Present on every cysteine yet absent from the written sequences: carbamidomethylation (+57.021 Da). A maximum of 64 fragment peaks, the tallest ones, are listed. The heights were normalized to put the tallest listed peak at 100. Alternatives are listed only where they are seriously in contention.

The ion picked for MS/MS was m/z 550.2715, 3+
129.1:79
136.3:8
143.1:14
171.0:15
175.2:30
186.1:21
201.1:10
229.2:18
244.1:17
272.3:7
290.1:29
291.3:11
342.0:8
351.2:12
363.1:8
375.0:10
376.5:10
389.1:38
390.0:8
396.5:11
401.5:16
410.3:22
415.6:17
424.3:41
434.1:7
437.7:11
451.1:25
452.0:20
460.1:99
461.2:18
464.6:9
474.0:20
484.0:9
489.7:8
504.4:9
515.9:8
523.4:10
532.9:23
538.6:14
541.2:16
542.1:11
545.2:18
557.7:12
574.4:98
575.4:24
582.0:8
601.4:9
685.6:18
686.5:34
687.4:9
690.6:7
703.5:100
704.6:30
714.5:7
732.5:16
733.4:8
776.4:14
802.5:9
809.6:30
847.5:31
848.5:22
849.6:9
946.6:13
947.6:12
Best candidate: GKMKDSEAVENAVDR (0.99)
Chemical formula: C66H113N21O26S
Calculated mass: 1647.7886 Da
Precursor mass error: +2.4 ppm
Backbone bonds with an ion: 10 of 14
Ions assigned:
| m/z | ion |
|---|---|
| 175.2 | y1 |
| 186.1 | b2 |
| 272.3 | y2-H2O |
| 290.1 | y2 |
| 389.1 | y3 |
| 390.0 | y3+i |
| 424.3 | b8^2 |
| 437.7 | y8^2 |
| 460.1 | y4 |
| 461.2 | y4+i |
| 474.0 | b9^2 |
| 538.6 | b10^2 |
| 545.2 | y10^2 |
| 574.4 | y5 |
| 575.4 | y5+i |
| 703.5 | y6 |
| 704.6 | y6+i |
| 732.5 | y13^2 |
| 776.4 | b7 |
| 802.5 | y7 |
| 847.5 | b8 |
| 848.5 | b8+i |
| 946.6 | b9 |

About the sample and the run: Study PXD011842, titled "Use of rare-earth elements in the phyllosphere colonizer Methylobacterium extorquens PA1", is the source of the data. Sample source (organism): Methylorubrum extorquens PA1. The study examines how rare-earth elements such as La3+ regulate methanol dehydrogenases and other proteins in the phyllosphere bacterium Methylobacterium extorquens PA1. Proteomes of bacteria recovered from Arabidopsis thaliana leaves (in planta) were compared with those of bacteria grown on plates, and La3+-regulated proteins were identified in defined media. Sample conditions: strain: PA1; material: bacterial cells. Cleavage enzyme: trypsin. Recorded with HCD fragmentation (instrument: Orbitrap Fusion). MS2 resolution: low (0.5 m/z tolerance).